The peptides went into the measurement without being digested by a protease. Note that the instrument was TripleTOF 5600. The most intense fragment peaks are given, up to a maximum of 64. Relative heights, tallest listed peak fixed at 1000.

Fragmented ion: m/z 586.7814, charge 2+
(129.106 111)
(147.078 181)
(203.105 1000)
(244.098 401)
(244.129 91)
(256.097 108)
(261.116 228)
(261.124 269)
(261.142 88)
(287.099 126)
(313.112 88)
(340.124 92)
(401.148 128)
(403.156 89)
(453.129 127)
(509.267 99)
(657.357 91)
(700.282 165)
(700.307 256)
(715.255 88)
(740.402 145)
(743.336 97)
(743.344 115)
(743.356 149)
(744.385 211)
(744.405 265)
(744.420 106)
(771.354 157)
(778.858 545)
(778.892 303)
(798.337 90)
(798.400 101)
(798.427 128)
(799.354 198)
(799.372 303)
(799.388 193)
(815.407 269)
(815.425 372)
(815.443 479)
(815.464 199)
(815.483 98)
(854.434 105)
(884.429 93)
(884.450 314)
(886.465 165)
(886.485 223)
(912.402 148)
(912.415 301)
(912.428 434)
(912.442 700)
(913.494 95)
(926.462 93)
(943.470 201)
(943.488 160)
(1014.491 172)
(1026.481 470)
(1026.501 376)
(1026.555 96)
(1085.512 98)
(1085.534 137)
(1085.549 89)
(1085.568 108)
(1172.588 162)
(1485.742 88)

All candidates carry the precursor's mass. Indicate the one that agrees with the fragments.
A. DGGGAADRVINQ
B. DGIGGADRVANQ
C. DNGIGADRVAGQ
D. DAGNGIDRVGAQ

A = DGGGAADRVINQ. Matching the b and y ions to the spectrum gives 11 for A, 4 for B, 6 for C and 5 for D.

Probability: 99%
Assigned peaks:
m/z 912.442: b10
m/z 815.443: y7
m/z 244.098: y2-NH3
m/z 1026.501: b11
m/z 884.450: a10
m/z 799.372: b9
m/z 744.405: y6
m/z 700.307: b8
m/z 261.116: y2
m/z 147.078: y1
m/z 886.465: y8
m/z 943.488: y9
m/z 287.099: b4
m/z 798.400: y7-NH3
m/z 926.462: y9-NH3
m/z 340.124: b5-H2O